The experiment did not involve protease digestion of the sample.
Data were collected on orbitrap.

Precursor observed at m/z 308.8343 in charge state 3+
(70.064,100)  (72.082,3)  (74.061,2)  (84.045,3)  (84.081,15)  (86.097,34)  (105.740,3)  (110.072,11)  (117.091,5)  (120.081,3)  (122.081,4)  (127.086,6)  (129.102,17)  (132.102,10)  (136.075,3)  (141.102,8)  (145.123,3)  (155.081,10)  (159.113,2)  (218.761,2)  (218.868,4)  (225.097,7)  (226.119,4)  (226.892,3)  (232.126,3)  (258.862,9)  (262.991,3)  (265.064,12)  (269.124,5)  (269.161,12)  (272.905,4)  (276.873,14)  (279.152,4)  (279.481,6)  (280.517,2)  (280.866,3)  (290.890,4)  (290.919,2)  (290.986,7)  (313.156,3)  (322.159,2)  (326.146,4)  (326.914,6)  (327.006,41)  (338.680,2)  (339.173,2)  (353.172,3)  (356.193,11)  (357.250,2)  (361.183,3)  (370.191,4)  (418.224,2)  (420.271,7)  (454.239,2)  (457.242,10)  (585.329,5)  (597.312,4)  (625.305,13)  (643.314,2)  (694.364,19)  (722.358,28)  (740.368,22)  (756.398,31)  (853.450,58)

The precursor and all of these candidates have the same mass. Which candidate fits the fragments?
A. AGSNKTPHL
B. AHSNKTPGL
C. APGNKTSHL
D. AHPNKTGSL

C

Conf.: 99%
Peak labels: y1 = 132.102, y2 = 269.161, y3 = 356.193, y4 = 457.242, y5 = 585.329, y7 = 756.398, y8 = 853.450, b3 = 226.119, y7-NH3(2+) = 370.191, y8-H2O(2+) = 418.224, a2 = 141.102, int(PG-CO) = 127.086, int(PG) = 155.081, int(SH) = 225.097, int(PGN) = 269.124, int(TSH) = 326.146, int(KTSH) = 454.239, imm(P) = 70.064, imm(T) = 74.061, imm(K-NH3) = 84.081, imm(L/I) = 86.097, imm(H) = 110.072